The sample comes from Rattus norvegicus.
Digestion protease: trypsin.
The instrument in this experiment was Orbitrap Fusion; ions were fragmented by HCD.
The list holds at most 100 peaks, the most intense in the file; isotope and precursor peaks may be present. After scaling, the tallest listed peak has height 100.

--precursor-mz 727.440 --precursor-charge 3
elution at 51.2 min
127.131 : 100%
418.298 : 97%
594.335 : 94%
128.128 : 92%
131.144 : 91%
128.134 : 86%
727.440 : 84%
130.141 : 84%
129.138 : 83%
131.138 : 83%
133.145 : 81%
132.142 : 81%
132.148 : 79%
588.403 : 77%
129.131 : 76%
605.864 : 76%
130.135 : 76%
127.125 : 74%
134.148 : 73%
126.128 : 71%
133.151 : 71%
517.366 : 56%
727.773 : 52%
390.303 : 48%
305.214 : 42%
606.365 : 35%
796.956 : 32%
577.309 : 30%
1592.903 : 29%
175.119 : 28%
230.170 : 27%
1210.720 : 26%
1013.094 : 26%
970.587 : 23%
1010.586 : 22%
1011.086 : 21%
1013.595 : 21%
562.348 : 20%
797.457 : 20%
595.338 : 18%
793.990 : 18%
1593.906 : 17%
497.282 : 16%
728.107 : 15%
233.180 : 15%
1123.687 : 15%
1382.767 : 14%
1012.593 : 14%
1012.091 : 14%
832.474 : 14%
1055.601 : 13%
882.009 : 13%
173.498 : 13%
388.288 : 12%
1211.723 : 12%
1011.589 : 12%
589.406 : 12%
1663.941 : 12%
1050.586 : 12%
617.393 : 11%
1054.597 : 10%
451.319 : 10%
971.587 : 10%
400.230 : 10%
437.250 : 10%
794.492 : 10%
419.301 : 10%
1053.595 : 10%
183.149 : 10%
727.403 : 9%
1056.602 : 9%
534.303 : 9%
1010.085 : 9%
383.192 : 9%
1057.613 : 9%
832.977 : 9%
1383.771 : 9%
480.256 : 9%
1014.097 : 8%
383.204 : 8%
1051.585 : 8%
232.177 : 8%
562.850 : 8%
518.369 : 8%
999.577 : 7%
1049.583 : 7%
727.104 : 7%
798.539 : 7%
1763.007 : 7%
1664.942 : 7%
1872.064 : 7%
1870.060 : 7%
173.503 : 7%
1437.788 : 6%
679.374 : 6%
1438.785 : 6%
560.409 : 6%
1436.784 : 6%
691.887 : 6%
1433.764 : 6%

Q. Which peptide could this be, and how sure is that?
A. [TMTpro]-IVAPIGDSPK[TMTpro]PPPQR
Reliability: secure

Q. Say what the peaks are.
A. 126.128 is tag reporter, 127.125 is tag reporter, 127.131 is tag reporter, 128.128 is tag reporter, 128.134 is tag reporter, 129.131 is tag reporter, 129.138 is tag reporter, 130.135 is tag reporter, 130.141 is tag reporter, 131.138 is tag reporter, 131.144 is tag reporter, 132.142 is tag reporter, 132.148 is tag reporter, 133.145 is tag reporter, 133.151 is tag reporter, 134.148 is tag reporter, 175.119 is y1, 305.214 is whole tag, 383.192 is PIGD internal, 383.204 is y3-NH3, 390.303 is a1, 400.230 is y3, 418.298 is b1, 419.301 is b1 iso1, 480.256 is y4-NH3, 497.282 is y4, 517.366 is b2, 518.369 is b2 iso1, 560.409 is a3, 562.348 is y7 2+, 562.850 is y7 2+ iso1, 577.309 is y5-NH3, 588.403 is b3, 589.406 is b3 iso1, 594.335 is y5, 595.338 is y5 iso1, 605.864 is y8 2+, 606.365 is y8 2+ iso1, 617.393 is SPK[TMTpro] internal, 691.887 is y10 2+, 727.440 is parent 3+, 727.773 is parent 3+ iso1, 728.107 is parent 3+ iso2, 793.990 is b10 2+, 794.492 is b10 2+ iso1, 796.956 is y12 2+, 797.457 is y12 2+ iso1, 798.539 is b5, 832.474 is y13 2+, 832.977 is y13 2+ iso1, 882.009 is y14 2+, 970.587 is b7, 971.587 is b7 iso1, 1123.687 is y7, 1210.720 is y8, 1211.723 is y8 iso1, 1382.767 is y10, 1383.771 is y10 iso1, 1592.903 is y12, 1593.906 is y12 iso1, 1663.941 is y13, 1664.942 is y13 iso1, 1763.007 is y14

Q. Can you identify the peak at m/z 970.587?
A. At m/z 970.587 the ion is b7, which denotes the first 7 residues (IVAPIGD), charge 1+.